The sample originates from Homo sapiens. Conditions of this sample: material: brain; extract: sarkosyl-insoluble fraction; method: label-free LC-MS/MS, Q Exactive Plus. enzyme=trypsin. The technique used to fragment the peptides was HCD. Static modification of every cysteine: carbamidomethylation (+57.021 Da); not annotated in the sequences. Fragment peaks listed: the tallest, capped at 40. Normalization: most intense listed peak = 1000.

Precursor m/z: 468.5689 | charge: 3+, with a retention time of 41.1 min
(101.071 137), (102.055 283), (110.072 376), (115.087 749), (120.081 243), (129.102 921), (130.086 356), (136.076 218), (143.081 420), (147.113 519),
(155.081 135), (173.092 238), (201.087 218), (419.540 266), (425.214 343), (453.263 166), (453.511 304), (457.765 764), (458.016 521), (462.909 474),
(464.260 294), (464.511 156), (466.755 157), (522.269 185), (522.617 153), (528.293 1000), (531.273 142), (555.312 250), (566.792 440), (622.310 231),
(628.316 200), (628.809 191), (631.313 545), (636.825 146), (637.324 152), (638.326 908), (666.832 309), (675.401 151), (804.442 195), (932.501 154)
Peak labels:
ion	m/z
y1 +K	147.113
y5	675.401
y6 +E	804.442
y7 +Q	932.501
y7++	466.755
y8++ +E	531.273
y9++ +A	566.792
y10++ +E	631.313
y11++ +A	666.832
b2 +AA	143.081
y1-H2O	129.102
y1-NH3	130.086
y8-H2O++	522.269
y10-H2O++	622.310
a2	115.087
Imm-Q	101.071
Imm-E	102.055
Peptide call: AAEAEQEMQRIK (0.99)
Modifications: none
Error: -1.8 ppm
Cleavages seen: 8 of 11
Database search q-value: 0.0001